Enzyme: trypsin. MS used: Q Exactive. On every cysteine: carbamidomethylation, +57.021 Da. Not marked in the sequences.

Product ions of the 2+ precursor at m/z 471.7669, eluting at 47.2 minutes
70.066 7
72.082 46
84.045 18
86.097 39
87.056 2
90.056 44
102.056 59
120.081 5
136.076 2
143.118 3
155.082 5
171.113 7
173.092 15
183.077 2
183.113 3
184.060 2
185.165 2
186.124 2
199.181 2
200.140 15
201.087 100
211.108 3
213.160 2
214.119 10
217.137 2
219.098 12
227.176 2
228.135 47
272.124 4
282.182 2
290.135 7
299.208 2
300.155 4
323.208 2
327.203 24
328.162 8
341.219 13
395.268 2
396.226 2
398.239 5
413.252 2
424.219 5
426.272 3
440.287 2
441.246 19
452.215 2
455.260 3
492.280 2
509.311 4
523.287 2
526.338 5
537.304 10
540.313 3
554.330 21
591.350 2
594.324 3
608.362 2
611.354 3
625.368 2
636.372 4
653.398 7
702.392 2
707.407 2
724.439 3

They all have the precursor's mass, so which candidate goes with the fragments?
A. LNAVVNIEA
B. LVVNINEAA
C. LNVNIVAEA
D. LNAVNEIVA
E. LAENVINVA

C

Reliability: confident
Matched peaks: 72.08: V immonium, 84.05: E-H2O immonium, 86.10: L/I immonium, 87.06: N immonium, 90.06: y1, 102.06: E immonium, 143.12: internal VA-CO, 171.11: internal VA, 185.17: internal IV-CO, 186.12: internal NV-CO, 200.14: a2, 201.09: y2-H2O, 211.11: b2-NH3, 213.16: internal IV, 214.12: internal NV, 219.10: y2, 228.14: b2, 272.12: y3-H2O, 290.14: y3, 299.21: a3, 300.16: internal VAE, 327.20: b3, 328.16: internal NVN, 398.24: internal NIVA, 413.25: a4, 424.22: b4-NH3, 426.27: internal VNIV, 441.25: b4, 526.34: a5, 537.30: b5-NH3, 554.33: b5, 636.37: b6-NH3, 653.40: b6, 707.41: b7-NH3, 724.44: b7